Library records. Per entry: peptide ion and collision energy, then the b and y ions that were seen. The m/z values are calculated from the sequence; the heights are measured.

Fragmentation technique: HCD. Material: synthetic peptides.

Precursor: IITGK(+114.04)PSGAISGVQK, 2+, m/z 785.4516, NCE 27
147.1128; I=30 "y1" | 227.1754; I=80 "b2" | 275.1714; I=40 "y2" | 328.2231; I=50 "b3" | 431.2613; I=30 "y4" | 518.2933; I=60 "y5"
593.3329; I=50 "y11^2+" | 621.8437; I=40 "y12^2+" | 627.3824; I=220 "b5" | 631.3774; I=20 "y6" | 672.3675; I=210 "y13^2+" | 702.4145; I=10 "y7"
728.9095; I=60 "y14^2+" | 759.4359; I=30 "y8" | 846.4680; I=30 "y9" | 939.5258; I=10 "b9" | 943.5208; I=1000 "y10" | 1052.6099; I=20 "b10"
1185.6586; I=30 "y11" | 1242.6801; I=60 "y12" | 1295.7318; I=20 "b13" | 1343.7278; I=100 "y13"

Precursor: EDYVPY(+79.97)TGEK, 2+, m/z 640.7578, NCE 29
245.0768; I=150 "b2" | 387.6571; I=120 "y6^2+" | 408.1401; I=200 "b3" | 434.2245; I=40 "y4" | 437.1913; I=30 "y7^2+" | 507.2086; I=20 "b4"
677.2542; I=20 "y5" | 774.3069; I=1000 "y6" | 873.3754; I=110 "y7" | 1036.4387; I=40 "y8"

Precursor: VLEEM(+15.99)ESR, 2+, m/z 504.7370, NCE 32
175.1190; I=40 "y1" | 213.1598; I=370 "b2" | 262.1510; I=140 "y2" | 269.6181; I=20 "y4^2+" | 342.2024; I=30 "b3" | 391.1936; I=80 "y3"
398.6607; I=10 "y6^2+" | 455.2028; I=110 "y7^2+" | 538.2290; I=130 "y4" | 667.2715; I=350 "y5" | 796.3141; I=1000 "y6" | 909.3982; I=230 "y7"

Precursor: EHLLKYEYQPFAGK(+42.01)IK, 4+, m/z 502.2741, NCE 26
147.1128; I=30 "y1" | 260.1969; I=60 "y2" | 267.1088; I=70 "b2" | 279.6841; I=50 "y5^2+" | 380.1928; I=60 "b3" | 401.7447; I=130 "y7^2+"
402.2047; I=60 "b9^3+" | 430.3024; I=40 "y3" | 457.2425; I=40 "b7^2+" | 487.3239; I=450 "y4" | 493.2769; I=40 "b4" | 538.7742; I=150 "b8^2+"
558.3610; I=1000 "y5" | 602.8035; I=650 "b9^2+" | 651.3299; I=160 "b10^2+" | 705.4294; I=100 "y6" | 724.8641; I=40 "b11^2+" | 802.4822; I=90 "y7"
913.4778; I=20 "b7" | 1076.5411; I=10 "b8" | 1204.5997; I=10 "b9"

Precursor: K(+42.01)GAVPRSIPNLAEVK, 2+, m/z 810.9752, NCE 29
147.1128; I=390 "y1" | 228.1343; I=440 "b2" | 246.1812; I=850 "y2" | 299.1714; I=460 "b3" | 398.2398; I=270 "b4" | 426.2585; I=60 "b8^2+"
446.2609; I=240 "y4" | 474.7849; I=60 "b9^2+" | 531.8063; I=750 "b10^2+" | 588.3484; I=920 "b11^2+" | 612.3589; I=50 "y11^2+" | 623.8669; I=800 "b12^2+"
688.3882; I=870 "b13^2+" | 737.9225; I=70 "b14^2+" | 738.4257; I=60 "b7" | 770.4407; I=230 "y7" | 851.5098; I=910 "b8" | 1062.6055; I=310 "b10"
1175.6896; I=270 "b11" | 1223.7107; I=200 "y11" | 1246.7267; I=520 "b12" | 1375.7692; I=1000 "b13" | 1474.8376; I=270 "b14"

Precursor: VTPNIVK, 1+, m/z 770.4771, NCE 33
147.1128; I=60 "y1" | 201.1234; I=30 "b2" | 246.1812; I=100 "y2" | 298.1761; I=10 "b3" | 359.2653; I=130 "y3" | 412.2191; I=100 "b4"
473.3082; I=60 "y4" | 525.3031; I=230 "b5" | 570.3610; I=1000 "y5" | 624.3715; I=70 "b6" | 671.4086; I=140 "y6"

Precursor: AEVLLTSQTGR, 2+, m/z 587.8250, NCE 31
175.1190; I=70 "y1" | 201.0870; I=680 "b2" | 232.1404; I=30 "y2" | 300.1554; I=670 "b3" | 333.1881; I=60 "y3" | 381.7089; I=10 "y7^2+"
413.2395; I=200 "b4" | 438.2509; I=20 "y8^2+" | 461.2467; I=80 "y4" | 526.3235; I=40 "b5" | 548.2787; I=360 "y5" | 627.3712; I=10 "b6"
649.3264; I=1000 "y6" | 762.4105; I=880 "y7" | 875.4945; I=580 "y8" | 974.5629; I=180 "y9"

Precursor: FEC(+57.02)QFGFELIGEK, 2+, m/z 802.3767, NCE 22
147.1128; I=60 "y1" | 276.1554; I=20 "y2" | 277.1183; I=200 "b2" | 333.1768; I=410 "y3" | 437.1489; I=200 "b3" | 446.2609; I=120 "y4"
559.3450; I=80 "y5" | 565.2075; I=190 "b4" | 664.3212; I=1000 "y11^2+" | 688.3876; I=130 "y6" | 712.2759; I=260 "b5" | 728.8425; I=60 "y12^2+"
769.2974; I=50 "b6" | 835.4560; I=100 "y7" | 892.4775; I=660 "y8" | 916.3658; I=60 "b7" | 1039.5459; I=450 "y9" | 1045.4084; I=40 "b8"
1158.4924; I=70 "b9" | 1167.6045; I=220 "y10" | 1271.5765; I=160 "b10" | 1327.6351; I=240 "y11" | 1328.5980; I=80 "b11" | 1457.6406; I=40 "b12"

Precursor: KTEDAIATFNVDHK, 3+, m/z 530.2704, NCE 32
147.1128; I=150 "y1" | 230.1499; I=40 "b2" | 249.6372; I=10 "y4^2+" | 284.1717; I=710 "y2" | 306.6586; I=40 "y5^2+" | 329.6740; I=40 "b6^2+"
359.1925; I=70 "b3" | 365.1925; I=60 "b7^2+" | 380.1928; I=230 "y6^2+" | 399.1987; I=290 "y3" | 415.7163; I=60 "b8^2+" | 430.7167; I=200 "y7^2+"
474.2195; I=180 "b4" | 498.2671; I=270 "y4" | 522.7773; I=20 "y9^2+" | 545.2566; I=1000 "b5" | 558.2958; I=20 "y10^2+" | 612.3100; I=870 "y5"
615.8093; I=10 "y11^2+" | 658.3406; I=830 "b6" | 680.3306; I=30 "y12^2+" | 721.8492; I=40 "b13^2+" | 729.3777; I=470 "b7" | 730.8544; I=50 "y13^2+"
759.3784; I=670 "y6" | 830.4254; I=220 "b8" | 860.4261; I=550 "y7" | 931.4632; I=440 "y8" | 977.4938; I=40 "b9" | 1044.5472; I=40 "y9"
1091.5367; I=20 "b10" | 1230.6113; I=20 "y11"

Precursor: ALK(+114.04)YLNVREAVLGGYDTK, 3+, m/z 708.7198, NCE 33
147.1128; I=150 "y1" | 185.1284; I=90 "b2" | 248.1605; I=530 "y2" | 363.1874; I=110 "y3" | 427.2664; I=340 "b3" | 526.2507; I=40 "y4"
583.2722; I=60 "y5" | 590.3297; I=50 "b4" | 601.3380; I=20 "b9^2+" | 604.8171; I=50 "y11^2+" | 636.8566; I=40 "b10^2+" | 640.2937; I=230 "y6"
654.3513; I=60 "y12^2+" | 686.3908; I=30 "b11^2+" | 711.3728; I=240 "y13^2+" | 753.3777; I=210 "y7" | 767.9149; I=470 "y14^2+" | 849.4465; I=1000 "y15^2+"
852.4462; I=70 "y8" | 923.4833; I=30 "y9" | 970.5154; I=470 "y16^2+" | 1052.5259; I=30 "y10" | 1421.7383; I=20 "y13"

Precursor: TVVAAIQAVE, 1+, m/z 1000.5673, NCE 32
148.0604; I=59 "y1" | 201.1234; I=282 "b2" | 247.1288; I=118 "y2" | 300.1918; I=341 "b3" | 371.2289; I=565 "b4" | 442.2660; I=1000 "b5"
446.2245; I=129 "y4" | 555.3501; I=235 "b6" | 683.4086; I=118 "b7" | 754.4457; I=329 "b8"

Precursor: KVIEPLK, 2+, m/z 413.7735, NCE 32
147.1128; I=400 "y1" | 228.1707; I=70 "b2" | 260.1969; I=100 "y2" | 341.2547; I=40 "b3" | 357.2496; I=1000 "y3" | 470.2973; I=160 "b4"
486.2922; I=100 "y4" | 567.3501; I=70 "b5" | 599.3763; I=430 "y5" | 680.4341; I=60 "b6" | 698.4447; I=430 "y6"